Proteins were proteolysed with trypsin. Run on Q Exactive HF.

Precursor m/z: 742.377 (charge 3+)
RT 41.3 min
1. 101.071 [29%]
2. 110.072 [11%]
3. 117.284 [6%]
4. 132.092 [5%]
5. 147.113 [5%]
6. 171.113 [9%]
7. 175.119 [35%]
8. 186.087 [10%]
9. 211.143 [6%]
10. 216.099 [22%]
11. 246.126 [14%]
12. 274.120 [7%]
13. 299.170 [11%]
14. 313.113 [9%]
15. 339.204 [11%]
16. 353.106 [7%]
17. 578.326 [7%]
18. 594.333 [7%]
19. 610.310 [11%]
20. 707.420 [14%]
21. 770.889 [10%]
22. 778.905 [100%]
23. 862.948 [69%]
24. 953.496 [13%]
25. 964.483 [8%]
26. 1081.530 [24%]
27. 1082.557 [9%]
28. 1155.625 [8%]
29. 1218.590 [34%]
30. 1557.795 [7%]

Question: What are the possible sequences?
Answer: LGQSDPAPLQHQMDIYQKR
How sure: almost certain, 99%

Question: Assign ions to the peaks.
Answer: 101.07 = Q immonium, 110.07 = H immonium, 171.11 = b2, 175.12 = y1, 186.09 = GQ internal, 211.14 = PL internal, 216.10 = QS internal, 299.17 = b3, 339.20 = PLQ internal, 594.33 = y4, 707.42 = y5, 778.91 = y12^2, 862.95 = y14^2, 953.50 = y7, 1081.53 = y8, 1218.59 = y9